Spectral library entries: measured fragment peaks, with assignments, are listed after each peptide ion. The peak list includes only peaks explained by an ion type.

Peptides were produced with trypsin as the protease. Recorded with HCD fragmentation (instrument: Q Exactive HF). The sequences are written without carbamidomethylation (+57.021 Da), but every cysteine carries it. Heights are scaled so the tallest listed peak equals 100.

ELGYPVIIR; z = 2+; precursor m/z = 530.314
136.076, 100 (imm(Y))
169.133, 9 (PV-CO internal)
175.119, 21 (y1)
197.128, 18 (PV internal)
199.180, 34 (II-CO internal)
215.139, 32 (a2)
225.123, 15 (b2-H2O)
227.176, 26 (II internal)
243.134, 7 (b2)
271.176, 5 (y2-NH3)
300.155, 5 (b3)
401.287, 6 (y3)
597.409, 52 (y5)
817.493, 21 (y7)
Certainty: 99%

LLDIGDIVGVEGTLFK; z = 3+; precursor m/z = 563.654
120.081, 70 (imm(F))
129.102, 100 (y1-H2O)
130.086, 17 (y1-NH3)
147.113, 36 (y1)
157.097, 25 (VG internal)
187.145, 17 (TL-CO internal)
197.129, 10 (TL-H2O internal)
199.181, 67 (a2)
201.123, 53 (LD-CO internal)
215.139, 14 (TL internal)
227.176, 28 (b2)
229.118, 34 (LD internal)
286.140, 32 (DIG internal)
294.182, 42 (y2)
342.203, 39 (b3)
399.226, 16 (LDIG internal)
407.268, 14 (y3)
455.286, 10 (b4)
565.337, 35 (y5)
627.333, 33 (b6)
676.367, 11 (y6-H2O)
694.380, 48 (y6)
793.443, 11 (y7)
850.467, 74 (y8)
Certainty: 99%

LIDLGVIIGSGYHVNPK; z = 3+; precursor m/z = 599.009
129.102, 34 (y1-H2O)
130.086, 8 (y1-NH3)
136.076, 36 (imm(Y))
147.113, 21 (y1)
199.181, 100 (a2)
201.124, 24 (ID-CO internal)
227.176, 24 (b2)
229.118, 26 (ID internal)
244.166, 17 (y2)
270.181, 19 (LGV internal)
286.140, 42 (DLG internal)
342.199, 26 (b3)
358.211, 11 (y3)
958.475, 45 (y9)
1071.559, 27 (y10)
1184.646, 15 (y11)
Certainty: 99%